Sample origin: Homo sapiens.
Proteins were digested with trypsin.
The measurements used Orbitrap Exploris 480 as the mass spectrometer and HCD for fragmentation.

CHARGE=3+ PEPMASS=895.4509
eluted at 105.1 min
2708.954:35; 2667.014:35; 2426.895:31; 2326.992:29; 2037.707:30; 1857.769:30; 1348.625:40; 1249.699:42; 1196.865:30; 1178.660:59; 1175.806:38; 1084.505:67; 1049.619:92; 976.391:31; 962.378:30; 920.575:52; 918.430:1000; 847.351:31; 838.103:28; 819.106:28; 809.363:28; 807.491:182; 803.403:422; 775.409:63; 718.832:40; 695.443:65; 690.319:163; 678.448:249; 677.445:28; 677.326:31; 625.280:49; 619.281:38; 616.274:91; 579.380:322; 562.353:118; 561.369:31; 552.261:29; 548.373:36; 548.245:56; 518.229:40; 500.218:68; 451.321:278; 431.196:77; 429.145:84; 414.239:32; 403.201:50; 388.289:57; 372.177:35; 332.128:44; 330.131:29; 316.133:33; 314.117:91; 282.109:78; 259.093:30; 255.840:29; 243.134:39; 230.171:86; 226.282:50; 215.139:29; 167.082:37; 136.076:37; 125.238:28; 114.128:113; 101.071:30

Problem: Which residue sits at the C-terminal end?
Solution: That is lysine (K).

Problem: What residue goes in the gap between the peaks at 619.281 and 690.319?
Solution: The separation is 71.038, consistent with alanine (A) at residue mass 71.037.

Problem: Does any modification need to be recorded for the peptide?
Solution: The answer is yes: a TMTpro tag on the N-terminus, phosphorylation on Y1, oxidation on M8 and a TMTpro tag on K18.

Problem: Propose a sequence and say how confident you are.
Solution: [TMTpro]-Y[Phospho]AAIDPSM[Oxidation]VSAEELEVQK[TMTpro]
Confidence in the match: almost certain

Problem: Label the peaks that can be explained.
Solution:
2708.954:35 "unknown"; 2667.014:35 "unknown"; 2426.895:31 "unknown"; 2326.992:29 "unknown"; 2037.707:30 "unknown"; 1857.769:30 "unknown"; 1348.625:40 "b9"; 1249.699:42 "y8"; 1196.865:30 "unknown"; 1178.660:59 "y7"; 1175.806:38 "unknown"; 1084.505:67 "b7-H2O"; 1049.619:92 "y6"; 976.391:31 "unknown"; 962.378:30 "unknown"; 920.575:52 "y5"; 918.430:1000 "b5"; 847.351:31 "unknown"; 838.103:28 "unknown"; 819.106:28 "unknown"; 809.363:28 "unknown"; 807.491:182 "y4"; 803.403:422 "b4"; 775.409:63 "a4"; 718.832:40 "unknown"; 695.443:65 "unknown"; 690.319:163 "b3"; 678.448:249 "y3"; 677.445:28 "unknown"; 677.326:31 "unknown"; 625.280:49 "unknown"; 619.281:38 "b2"; 616.274:91 "unknown"; 579.380:322 "y2"; 562.353:118 "y2-NH3"; 561.369:31 "y2-H2O"; 552.261:29 "unknown"; 548.373:36 "unknown"; 548.245:56 "b1"; 518.229:40 "PSM[Oxidation]VS internal"; 500.218:68 "unknown"; 451.321:278 "y1"; 431.196:77 "PSM[Oxidation]V internal"; 429.145:84 "unknown"; 414.239:32 "unknown"; 403.201:50 "unknown"; 388.289:57 "unknown"; 372.177:35 "EEL internal"; 332.128:44 "PSM[Oxidation] internal"; 330.131:29 "AEE internal"; 316.133:33 "unknown"; 314.117:91 "PSM[Oxidation]-H2O internal"; 282.109:78 "unknown"; 259.093:30 "EE internal"; 255.840:29 "unknown"; 243.134:39 "EL internal"; 230.171:86 "unknown"; 226.282:50 "unknown"; 215.139:29 "EL-CO internal"; 167.082:37 "unknown"; 136.076:37 "imm. Y"; 125.238:28 "unknown"; 114.128:113 "unknown"; 101.071:30 "imm. Q"

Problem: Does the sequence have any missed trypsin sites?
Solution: None present.

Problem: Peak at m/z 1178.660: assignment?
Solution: m/z 1178.660 corresponds to y7, i.e. the last 7 residues (EELEVQK), charge 1+.